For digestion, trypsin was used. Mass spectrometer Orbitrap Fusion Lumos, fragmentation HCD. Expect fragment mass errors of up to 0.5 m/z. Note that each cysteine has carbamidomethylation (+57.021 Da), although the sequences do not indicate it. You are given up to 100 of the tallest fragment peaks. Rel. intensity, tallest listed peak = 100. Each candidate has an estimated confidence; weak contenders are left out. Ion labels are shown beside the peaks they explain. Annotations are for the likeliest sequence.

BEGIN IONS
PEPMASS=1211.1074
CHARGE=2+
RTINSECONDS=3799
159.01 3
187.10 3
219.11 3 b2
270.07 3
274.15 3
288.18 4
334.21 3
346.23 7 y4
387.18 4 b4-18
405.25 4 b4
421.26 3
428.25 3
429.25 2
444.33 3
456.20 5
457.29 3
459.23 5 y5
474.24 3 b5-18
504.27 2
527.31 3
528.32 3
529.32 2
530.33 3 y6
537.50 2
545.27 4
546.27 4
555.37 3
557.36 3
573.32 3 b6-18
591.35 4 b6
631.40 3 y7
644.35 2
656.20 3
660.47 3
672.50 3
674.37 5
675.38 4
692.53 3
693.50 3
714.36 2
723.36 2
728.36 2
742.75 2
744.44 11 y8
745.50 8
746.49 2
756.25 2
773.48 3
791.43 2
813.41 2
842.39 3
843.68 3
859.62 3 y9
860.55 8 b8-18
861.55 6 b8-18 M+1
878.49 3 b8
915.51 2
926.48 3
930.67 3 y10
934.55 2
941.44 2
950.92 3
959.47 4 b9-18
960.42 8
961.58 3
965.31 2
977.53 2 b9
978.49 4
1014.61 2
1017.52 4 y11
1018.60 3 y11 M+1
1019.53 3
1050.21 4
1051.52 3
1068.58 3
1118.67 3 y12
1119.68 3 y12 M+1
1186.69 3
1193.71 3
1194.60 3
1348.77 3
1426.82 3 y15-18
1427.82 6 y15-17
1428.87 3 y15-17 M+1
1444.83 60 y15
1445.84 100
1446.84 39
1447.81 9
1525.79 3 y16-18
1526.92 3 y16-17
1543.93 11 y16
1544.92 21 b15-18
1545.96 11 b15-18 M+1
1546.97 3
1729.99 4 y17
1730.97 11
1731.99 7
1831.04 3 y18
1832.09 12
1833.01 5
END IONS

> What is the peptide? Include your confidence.
AFGESVTWVPTQTSADLTAIGGGR (confidence 99%)

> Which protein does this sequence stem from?
Protein kinase A regulatory subunit (Tb11.02.2210, Q385V6), residues 177 to 200.